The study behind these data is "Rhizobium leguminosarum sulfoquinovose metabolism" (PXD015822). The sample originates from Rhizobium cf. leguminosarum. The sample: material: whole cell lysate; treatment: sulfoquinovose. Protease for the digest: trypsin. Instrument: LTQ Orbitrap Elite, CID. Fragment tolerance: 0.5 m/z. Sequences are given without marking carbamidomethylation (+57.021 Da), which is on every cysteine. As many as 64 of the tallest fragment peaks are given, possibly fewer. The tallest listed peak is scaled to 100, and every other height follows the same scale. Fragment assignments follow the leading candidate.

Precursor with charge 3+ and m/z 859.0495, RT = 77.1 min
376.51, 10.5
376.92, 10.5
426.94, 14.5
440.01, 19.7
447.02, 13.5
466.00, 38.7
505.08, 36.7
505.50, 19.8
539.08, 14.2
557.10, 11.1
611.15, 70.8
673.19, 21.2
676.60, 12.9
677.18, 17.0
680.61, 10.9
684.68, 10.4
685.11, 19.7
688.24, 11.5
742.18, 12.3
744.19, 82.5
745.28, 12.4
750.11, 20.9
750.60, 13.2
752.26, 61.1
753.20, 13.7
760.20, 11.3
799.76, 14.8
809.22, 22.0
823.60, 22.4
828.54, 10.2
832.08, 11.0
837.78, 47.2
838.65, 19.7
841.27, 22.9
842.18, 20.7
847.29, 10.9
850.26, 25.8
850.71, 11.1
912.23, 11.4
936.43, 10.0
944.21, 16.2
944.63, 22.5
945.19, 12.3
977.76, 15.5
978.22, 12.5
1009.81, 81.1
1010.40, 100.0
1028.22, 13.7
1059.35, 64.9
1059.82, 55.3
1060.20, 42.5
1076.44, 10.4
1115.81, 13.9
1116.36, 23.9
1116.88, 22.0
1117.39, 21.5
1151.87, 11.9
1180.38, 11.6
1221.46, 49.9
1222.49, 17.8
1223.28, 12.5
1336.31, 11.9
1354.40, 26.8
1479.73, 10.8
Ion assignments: 447.02 (y(4)); 505.08 (y(10)++); 557.10 (b(6)); 611.15 (y(12)++); 676.60 (y(13)++); 688.24 (b(7)); 744.19 (y(20)+++); 750.11 (y(14)++); 752.26 (y(7)); 753.20 (y(7) 13C); 799.76 (y(15)++); 912.23 (b(17)++); 944.63 (y(17)++); 1010.40 (y(18)++); 1059.35 (y(19)++); 1076.44 (b(10)); 1116.36 (y(20)++); 1151.87 (y(21)++); 1180.38 (y(22)++); 1221.46 (y(12)); 1222.49 (y(12) 13C); 1354.40 (b(12))
Plausible peptides:
* TN[Deamidated]GALVMCEVM[Oxidation]MPDGVTPHASNAR: 40%
* TN[Deamidated]GALVMCEVMM[Oxidation]PDGVTPHASNAR: 20%
* TN[Deamidated]GALVM[Oxidation]CEVMMPDGVTPHASNAR: 5%
* anything else: 35%
Too few site-determining ions to place the modification firmly.
Observed mass: 2574.127 Da